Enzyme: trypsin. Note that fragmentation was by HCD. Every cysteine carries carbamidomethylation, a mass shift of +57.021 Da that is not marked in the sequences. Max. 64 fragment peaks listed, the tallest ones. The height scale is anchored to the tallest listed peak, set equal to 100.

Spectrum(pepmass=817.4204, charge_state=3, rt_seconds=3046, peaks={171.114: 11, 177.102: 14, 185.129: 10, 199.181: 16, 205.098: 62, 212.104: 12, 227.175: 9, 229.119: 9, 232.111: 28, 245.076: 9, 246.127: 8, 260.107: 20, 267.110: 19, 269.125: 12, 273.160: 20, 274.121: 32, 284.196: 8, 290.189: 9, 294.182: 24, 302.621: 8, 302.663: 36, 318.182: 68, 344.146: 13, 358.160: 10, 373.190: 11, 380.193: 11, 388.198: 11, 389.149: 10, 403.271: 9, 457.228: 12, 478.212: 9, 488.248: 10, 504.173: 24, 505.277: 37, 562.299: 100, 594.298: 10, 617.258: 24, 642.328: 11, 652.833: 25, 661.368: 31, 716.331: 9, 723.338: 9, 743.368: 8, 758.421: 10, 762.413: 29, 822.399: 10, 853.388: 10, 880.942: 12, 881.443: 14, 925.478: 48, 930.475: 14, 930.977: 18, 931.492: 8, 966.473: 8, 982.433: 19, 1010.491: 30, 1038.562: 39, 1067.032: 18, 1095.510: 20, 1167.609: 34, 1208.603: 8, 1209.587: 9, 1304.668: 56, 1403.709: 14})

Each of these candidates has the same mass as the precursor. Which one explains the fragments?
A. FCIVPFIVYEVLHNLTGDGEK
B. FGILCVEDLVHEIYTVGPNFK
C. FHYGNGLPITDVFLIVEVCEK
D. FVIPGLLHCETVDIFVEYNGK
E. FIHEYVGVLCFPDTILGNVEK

B. The b and y ions that match come to 0 for A, 18 for B, 0 for C, 2 for D and 0 for E.

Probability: 99%
Matched peaks: internal-GI = 171.114 | a2 = 177.102 | internal-IL-28 = 199.181 | b2 = 205.098 | internal-PN = 212.104 | internal-IL = 227.175 | internal-VE = 229.119 | internal-CV-28 = 232.111 | internal-ED = 245.076 | internal-LC-28 = 246.127 | internal-CV = 260.107 | internal-HE = 267.110 | internal-GPN = 269.125 | internal-LC = 274.121 | internal-GIL = 284.196 | a3 = 290.189 | y2 = 294.182 | b3 = 318.182 | internal-VED = 344.146 | internal-EDL = 358.160 | internal-LCV = 373.190 | internal-HEI = 380.193 | internal-CVE = 389.149 | internal-VEDL = 457.228 | y4-17 = 488.248 | internal-CVED = 504.173 | y4 = 505.277 | y5 = 562.299 | b11(2+) = 642.328 | y11(2+) = 652.833 | y6 = 661.368 | y7 = 762.413 | y15(2+) = 880.942 | y15(2+)+i = 881.443 | y8 = 925.478 | y16(2+) = 930.475 | y16(2+)+i = 930.977 | y17(2+) = 1010.491 | y9 = 1038.562 | y18(2+) = 1067.032 | y10 = 1167.609 | y11 = 1304.668 | y12 = 1403.709